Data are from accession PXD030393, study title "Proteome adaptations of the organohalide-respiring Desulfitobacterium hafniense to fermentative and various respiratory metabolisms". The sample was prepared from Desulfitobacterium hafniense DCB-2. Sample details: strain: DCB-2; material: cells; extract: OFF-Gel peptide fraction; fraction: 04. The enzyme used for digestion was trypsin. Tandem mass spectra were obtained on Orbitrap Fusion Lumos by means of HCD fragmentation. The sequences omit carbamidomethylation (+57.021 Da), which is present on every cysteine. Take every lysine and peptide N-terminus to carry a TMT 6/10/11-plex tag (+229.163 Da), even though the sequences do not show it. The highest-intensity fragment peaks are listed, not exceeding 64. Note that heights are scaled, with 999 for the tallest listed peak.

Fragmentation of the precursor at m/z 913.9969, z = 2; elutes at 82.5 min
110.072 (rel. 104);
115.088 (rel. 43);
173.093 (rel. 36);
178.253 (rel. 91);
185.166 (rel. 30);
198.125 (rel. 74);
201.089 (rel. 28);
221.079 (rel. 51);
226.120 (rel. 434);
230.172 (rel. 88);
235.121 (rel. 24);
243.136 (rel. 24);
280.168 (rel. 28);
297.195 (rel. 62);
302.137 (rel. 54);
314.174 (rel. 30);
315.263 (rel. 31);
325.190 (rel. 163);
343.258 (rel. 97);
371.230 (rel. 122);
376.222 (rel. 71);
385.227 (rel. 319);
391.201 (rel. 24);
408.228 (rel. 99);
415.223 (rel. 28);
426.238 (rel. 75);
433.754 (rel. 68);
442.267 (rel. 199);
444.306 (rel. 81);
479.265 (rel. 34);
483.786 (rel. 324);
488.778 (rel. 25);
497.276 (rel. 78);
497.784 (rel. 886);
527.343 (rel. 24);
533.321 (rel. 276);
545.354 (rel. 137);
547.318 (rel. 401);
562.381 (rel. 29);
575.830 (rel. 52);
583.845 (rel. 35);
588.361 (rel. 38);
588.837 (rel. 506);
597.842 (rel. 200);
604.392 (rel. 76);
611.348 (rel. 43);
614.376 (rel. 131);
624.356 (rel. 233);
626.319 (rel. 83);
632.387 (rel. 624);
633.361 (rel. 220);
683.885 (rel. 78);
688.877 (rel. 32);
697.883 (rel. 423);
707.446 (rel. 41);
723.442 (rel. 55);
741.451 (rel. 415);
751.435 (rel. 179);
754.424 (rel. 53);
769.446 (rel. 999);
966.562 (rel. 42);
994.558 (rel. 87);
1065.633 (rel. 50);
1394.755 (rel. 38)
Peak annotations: 221.079 -> y2+; 343.258 -> b1+; 444.306 -> b2+; 545.354 -> b3+; 632.387 -> b4+; 769.446 -> b5+; 994.558 -> b7+; 497.784 -> b7++; 547.318 -> b8++; 597.842 -> b9++; 633.361 -> b10++; 1394.755 -> b11+; 697.883 -> b11++; 754.424 -> b12++; 302.137 -> y3-H2O+; 415.223 -> y4-H2O+; 527.343 -> b3-H2O+; 614.376 -> b4-H2O+; 751.435 -> b5-H2O+; 488.778 -> b7-H2O++; 588.837 -> b9-H2O++; 624.356 -> b10-H2O++; 688.877 -> b11-H2O++; 315.263 -> a1+; 604.392 -> a4+; 741.451 -> a5+; 966.562 -> a7+; 173.093 -> internal TA; 198.125 -> internal PQ-CO; 201.089 -> internal AE; 226.120 -> internal PQ; 235.121 -> internal HP; 243.136 -> internal EL; 314.174 -> internal AEL; 325.190 -> internal PQV; 426.238 -> internal PQVT; 497.276 -> internal PQVTA; 626.319 -> internal PQVTAE; 110.072 -> Imm-H; 230.172 -> intact tag
Potential peptides:
* LTTSHPQVTAELVSD	very strong
Modified residues: only the fixed ones | Chemical formula: C76[13C]4H132N19[15N]O28 | Calculated monoisotopic mass: 1825.9624 Da | Precursor mass error: +9.2 ppm | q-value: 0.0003 | Source protein: Putative cell wall binding repeat 2-containing protein (Dhaf_4483, B8FWI6) | Residues: 564-578 | Protein's organism: Desulfitobacterium hafniense | Order taken from the database: P6-Q7, S14-D15